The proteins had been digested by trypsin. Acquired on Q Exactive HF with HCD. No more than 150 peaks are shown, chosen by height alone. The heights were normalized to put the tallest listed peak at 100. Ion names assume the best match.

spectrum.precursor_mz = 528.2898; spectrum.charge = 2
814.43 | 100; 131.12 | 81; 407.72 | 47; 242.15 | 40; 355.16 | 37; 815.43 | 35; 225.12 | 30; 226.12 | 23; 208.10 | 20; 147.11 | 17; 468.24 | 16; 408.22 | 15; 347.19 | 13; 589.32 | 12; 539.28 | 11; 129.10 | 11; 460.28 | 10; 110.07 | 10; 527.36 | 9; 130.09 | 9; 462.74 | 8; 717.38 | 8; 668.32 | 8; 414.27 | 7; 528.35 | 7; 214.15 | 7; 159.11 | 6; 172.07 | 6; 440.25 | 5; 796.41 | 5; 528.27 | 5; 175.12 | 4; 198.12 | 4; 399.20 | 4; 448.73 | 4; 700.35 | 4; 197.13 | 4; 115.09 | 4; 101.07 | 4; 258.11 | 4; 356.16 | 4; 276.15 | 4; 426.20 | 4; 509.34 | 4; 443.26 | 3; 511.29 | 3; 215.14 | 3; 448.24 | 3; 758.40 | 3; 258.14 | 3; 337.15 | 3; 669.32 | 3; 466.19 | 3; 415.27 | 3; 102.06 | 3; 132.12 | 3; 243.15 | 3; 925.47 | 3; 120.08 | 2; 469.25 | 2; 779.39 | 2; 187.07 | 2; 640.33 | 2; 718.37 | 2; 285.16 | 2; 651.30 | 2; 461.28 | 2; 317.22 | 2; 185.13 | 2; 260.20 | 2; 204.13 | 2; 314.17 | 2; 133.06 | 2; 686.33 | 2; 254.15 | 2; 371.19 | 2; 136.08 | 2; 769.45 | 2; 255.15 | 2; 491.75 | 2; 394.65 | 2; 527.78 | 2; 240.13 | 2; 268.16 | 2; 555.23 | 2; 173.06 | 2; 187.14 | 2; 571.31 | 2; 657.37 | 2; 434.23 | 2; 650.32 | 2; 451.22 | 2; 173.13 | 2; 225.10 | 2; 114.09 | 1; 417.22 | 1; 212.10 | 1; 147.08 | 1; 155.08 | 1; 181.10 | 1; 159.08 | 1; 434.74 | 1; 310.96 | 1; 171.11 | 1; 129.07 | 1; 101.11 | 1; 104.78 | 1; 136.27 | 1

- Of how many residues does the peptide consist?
  The peptide has 9 residues.

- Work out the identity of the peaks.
  101.07 [imm(Q)], 101.11 [imm(K)], 102.06 [imm(E)], 129.10 [y1-18], 130.09 [y1-17], 147.11 [y1], 185.13 [int(IA)], 198.12 [int(QP-28)], 214.15 [a2], 225.12 [b2-17], 226.12 [int(QP)], 242.15 [b2], 243.15 [b2+i], 258.11 [int(QE)], 258.14 [y2-18], 276.15 [y2], 314.17 [int(EIA)], 337.15 [int(PQE-18)], 347.19 [y3], 355.16 [int(PQE)], 356.16 [int(PQE)+i], 371.19 [int(QEI)], 399.20 [y7-17^2], 407.72 [y7^2], 408.22 [y7^2+i], 460.28 [y4], 461.28 [y4+i], 462.74 [y8-18^2], 468.24 [int(PQEI)], 469.25 [int(PQEI)+i], 539.28 [int(PQEIA)], 571.31 [y5-18], 589.32 [y5], 668.32 [int(PQEIAE)], 669.32 [int(PQEIAE)+i], 700.35 [y6-17], 717.38 [y6], 814.43 [y7], 815.43 [y7+i]

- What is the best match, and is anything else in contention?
  #1 LQPQEIAEK, probability 99%

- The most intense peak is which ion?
  The peak at m/z 814.43 is the ion y7, which here means the last 7 residues (PQEIAEK), charge 1+.

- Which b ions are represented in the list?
  b2.

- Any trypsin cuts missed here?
  None were missed.